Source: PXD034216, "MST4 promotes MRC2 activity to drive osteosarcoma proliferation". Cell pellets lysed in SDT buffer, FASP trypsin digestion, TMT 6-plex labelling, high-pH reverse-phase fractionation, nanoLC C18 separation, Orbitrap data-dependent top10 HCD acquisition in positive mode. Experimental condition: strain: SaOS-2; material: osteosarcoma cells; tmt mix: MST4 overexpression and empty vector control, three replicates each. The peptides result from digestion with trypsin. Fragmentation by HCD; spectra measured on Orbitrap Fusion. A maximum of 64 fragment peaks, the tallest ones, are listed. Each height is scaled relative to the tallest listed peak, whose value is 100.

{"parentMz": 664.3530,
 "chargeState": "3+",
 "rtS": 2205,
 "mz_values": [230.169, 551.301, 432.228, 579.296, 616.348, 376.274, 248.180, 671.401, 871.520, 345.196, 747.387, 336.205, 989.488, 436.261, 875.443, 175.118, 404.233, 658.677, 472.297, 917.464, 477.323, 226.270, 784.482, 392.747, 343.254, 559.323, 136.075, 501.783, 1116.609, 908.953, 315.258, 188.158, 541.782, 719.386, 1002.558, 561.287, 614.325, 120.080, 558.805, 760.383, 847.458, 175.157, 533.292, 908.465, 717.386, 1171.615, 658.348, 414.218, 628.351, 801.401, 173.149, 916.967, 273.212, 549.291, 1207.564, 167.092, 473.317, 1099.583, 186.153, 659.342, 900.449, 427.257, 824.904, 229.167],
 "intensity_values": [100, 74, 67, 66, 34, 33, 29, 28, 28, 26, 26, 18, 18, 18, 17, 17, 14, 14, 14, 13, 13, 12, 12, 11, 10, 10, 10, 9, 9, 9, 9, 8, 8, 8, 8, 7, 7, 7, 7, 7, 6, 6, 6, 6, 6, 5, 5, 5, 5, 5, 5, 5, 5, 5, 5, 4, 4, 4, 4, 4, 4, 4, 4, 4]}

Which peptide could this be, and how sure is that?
{"(+229.16)-LESGMQNMSIH(+57.02)TK(+229.16)": "fairly confident"}

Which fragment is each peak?
ion	m/z
whole tag	230.169
a1	315.258
y3++	336.205
b1	343.254
y1	376.274
y4++	392.747
y5-H2O++	427.257
y5++	436.261
b2	472.297
y2	477.323
y6++	501.783
y7++	558.805
b3	559.323
y8-NH3++	614.325
b4	616.348
p-H2O+++	658.348
p-NH3+++	658.677
y3	671.401
b5	747.387
y11++	760.383
y4	784.482
y12++	824.904
a6	847.458
y5	871.520
b6	875.443
b7	989.488
y6	1002.558
y7-NH3	1099.583
y7	1116.609
b9	1207.564